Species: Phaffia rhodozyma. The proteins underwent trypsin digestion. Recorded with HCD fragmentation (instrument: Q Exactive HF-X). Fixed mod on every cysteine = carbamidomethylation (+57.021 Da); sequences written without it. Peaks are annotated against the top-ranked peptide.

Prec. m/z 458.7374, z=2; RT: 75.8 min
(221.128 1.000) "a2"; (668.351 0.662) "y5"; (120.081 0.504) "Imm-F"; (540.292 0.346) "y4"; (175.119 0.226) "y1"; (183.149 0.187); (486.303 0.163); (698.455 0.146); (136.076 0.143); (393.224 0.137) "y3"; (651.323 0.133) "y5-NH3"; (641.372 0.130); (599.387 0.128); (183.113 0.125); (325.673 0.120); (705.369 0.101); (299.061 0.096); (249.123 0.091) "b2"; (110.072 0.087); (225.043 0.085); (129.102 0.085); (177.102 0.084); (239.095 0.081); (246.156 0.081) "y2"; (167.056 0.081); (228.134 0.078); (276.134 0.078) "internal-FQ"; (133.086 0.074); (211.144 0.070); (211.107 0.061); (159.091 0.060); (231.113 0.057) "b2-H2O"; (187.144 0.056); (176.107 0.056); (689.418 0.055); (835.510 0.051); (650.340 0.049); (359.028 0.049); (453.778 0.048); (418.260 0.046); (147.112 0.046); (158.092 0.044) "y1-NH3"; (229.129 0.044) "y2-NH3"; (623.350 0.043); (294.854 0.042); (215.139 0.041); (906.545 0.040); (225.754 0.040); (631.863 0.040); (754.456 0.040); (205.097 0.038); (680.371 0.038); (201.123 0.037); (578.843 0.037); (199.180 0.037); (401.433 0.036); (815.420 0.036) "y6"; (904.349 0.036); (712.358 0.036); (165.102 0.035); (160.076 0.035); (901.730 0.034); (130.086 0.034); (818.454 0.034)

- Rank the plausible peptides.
  TFQFFAR - 99%
Apparently also in the isolation window: LNLEAHVLPLTR, charge 3, m/z 459.27; its peaks: b2 228.13, y4 486.30, y5 599.39, y6 698.46, y7 835.51, y8 906.55